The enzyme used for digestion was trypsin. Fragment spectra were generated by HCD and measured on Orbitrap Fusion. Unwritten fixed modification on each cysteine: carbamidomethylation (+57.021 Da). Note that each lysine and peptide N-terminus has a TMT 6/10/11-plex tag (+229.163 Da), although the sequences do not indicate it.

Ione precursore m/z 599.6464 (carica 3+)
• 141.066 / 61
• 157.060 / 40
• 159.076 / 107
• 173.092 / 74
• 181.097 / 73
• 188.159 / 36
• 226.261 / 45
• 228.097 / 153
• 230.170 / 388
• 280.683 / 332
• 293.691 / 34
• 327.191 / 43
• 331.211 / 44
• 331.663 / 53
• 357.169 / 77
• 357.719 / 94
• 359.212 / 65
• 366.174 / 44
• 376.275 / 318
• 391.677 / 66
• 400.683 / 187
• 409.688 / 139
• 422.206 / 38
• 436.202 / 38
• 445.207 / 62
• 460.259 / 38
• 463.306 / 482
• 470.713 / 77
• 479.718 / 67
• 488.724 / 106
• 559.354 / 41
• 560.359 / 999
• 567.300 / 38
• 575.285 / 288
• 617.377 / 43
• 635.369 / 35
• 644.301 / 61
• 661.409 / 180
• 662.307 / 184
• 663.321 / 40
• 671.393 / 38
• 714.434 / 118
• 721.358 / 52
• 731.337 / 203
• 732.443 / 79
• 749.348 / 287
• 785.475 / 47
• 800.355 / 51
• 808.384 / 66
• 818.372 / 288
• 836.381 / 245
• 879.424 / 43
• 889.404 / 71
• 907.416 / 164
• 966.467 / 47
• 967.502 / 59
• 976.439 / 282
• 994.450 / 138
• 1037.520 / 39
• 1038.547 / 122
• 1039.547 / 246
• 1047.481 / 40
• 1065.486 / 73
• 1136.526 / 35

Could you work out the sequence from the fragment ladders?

The precursor ion (m/z 599.6464, charge 3+) has a neutral mass of 1795.917 Da.

y series, read from the C-terminus, starting from water plus a proton (19.018):
y1 376.275: +357.257 = K(+229.16)
y2 463.306: +87.031 = S
y3 560.359: +97.053 = P
y4 661.409: +101.050 = T
y5 732.443: +71.034 = A
Step from the last y ion to MH+: 1064.48 = unidentified residues

b ions in order from the N-terminus, measured from a proton (1.007):
b1 359.212: +358.205 = E with the terminal +229.16
b2 460.259: +101.047 = T
b3 575.285: +115.026 = D
b5 749.348: +174.063 = maybe S + S
b6 836.381: +87.033 = S
b7 907.416: +71.035 = A
b8 994.450: +87.034 = S
b9 1065.486: +71.036 = A
b10 1136.526: +71.040 = A

The steps fix ETD<174.063>SASAATPSK, where a mass stands for residues that they leave open.

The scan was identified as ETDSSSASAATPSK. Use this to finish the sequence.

SS accounts for the 174.063 gap (calc. 174.064).
Total: 1795.921 Da calculated, 1795.917 Da from the precursor.

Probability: 99%
Annotated peaks:
141.066,int(SA-H2O)
159.076,int(SA)
173.092,int(AT)
230.170,tag ion
280.683,y3(2+)
331.211,y4(2+)
357.719,y5-H2O(2+)
359.212,b1
376.275,y1
460.259,b2
463.306,y2
560.359,y3
575.285,b3
644.301,b4-H2O
661.409,y4
714.434,y5-H2O
721.358,a5
731.337,b5-H2O
732.443,y5
749.348,b5
785.475,y6-H2O
808.384,a6
818.372,b6-H2O
836.381,b6
879.424,a7
889.404,b7-H2O
907.416,b7
976.439,b8-H2O
994.450,b8
1047.481,b9-H2O
1065.486,b9
1136.526,b10